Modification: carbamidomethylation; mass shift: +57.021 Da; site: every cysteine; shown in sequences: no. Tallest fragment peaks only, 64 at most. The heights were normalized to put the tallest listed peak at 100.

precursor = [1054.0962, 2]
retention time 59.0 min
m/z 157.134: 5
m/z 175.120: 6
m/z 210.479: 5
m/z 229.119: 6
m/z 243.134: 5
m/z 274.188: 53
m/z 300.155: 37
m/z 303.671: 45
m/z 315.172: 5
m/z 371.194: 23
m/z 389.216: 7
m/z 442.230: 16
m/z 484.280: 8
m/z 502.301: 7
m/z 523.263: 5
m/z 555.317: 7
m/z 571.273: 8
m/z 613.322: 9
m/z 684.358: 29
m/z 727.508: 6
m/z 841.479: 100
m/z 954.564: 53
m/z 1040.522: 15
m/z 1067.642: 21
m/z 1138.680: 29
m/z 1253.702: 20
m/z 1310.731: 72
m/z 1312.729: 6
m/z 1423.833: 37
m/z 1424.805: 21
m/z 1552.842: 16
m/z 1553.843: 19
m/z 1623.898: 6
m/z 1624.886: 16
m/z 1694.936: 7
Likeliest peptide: LDALAAELGDALLPLELDVR [probable, 90%]
PTMs: none; Formula: C94H159N23O31; Calculated monoisotopic mass: 2106.1572 Da; Precursor error: +9.8 ppm; Bond coverage: 16 of 19; Neutral mass: 2106.178 Da; Order not fixed by the main ion series: L1-D2, P14-E16
Annotated peaks:
m/z 157.134: 5 [n/a]
m/z 175.120: 6 [y1]
m/z 210.479: 5 [n/a]
m/z 229.119: 6 [b2]
m/z 243.134: 5 [int EL]
m/z 274.188: 53 [y2]
m/z 300.155: 37 [b3]
m/z 303.671: 45 [n/a]
m/z 315.172: 5 [n/a]
m/z 371.194: 23 [int DALA]
m/z 389.216: 7 [y3]
m/z 442.230: 16 [n/a]
m/z 484.280: 8 [b5]
m/z 502.301: 7 [y4]
m/z 523.263: 5 [n/a]
m/z 555.317: 7 [b6]
m/z 571.273: 8 [n/a]
m/z 613.322: 9 [y5-H2O]
m/z 684.358: 29 [b7]
m/z 727.508: 6 [n/a]
m/z 841.479: 100 [y7]
m/z 954.564: 53 [y8]
m/z 1040.522: 15 [b11]
m/z 1067.642: 21 [y9]
m/z 1138.680: 29 [y10]
m/z 1253.702: 20 [y11]
m/z 1310.731: 72 [y12]
m/z 1312.729: 6 [n/a]
m/z 1423.833: 37 [y13]
m/z 1424.805: 21 [n/a]
m/z 1552.842: 16 [y14]
m/z 1553.843: 19 [y14 M+1]
m/z 1623.898: 6 [y15]
m/z 1624.886: 16 [n/a]
m/z 1694.936: 7 [y16]

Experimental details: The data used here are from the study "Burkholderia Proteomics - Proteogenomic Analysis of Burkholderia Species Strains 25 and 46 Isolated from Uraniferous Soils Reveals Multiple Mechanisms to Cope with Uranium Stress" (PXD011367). The origin of the sample is Burkholderia sp. H5.7(2011). Conditions of this sample: strain: SRS-46; genome: SAMN08567954; material: cells; treatment: uranyl nitrate; dose: 1000 µM uranium; time: 1 day; medium: 4 M medium with 0.04% yeast extract. enzyme=trypsin. Analysis was carried out on Q Exactive.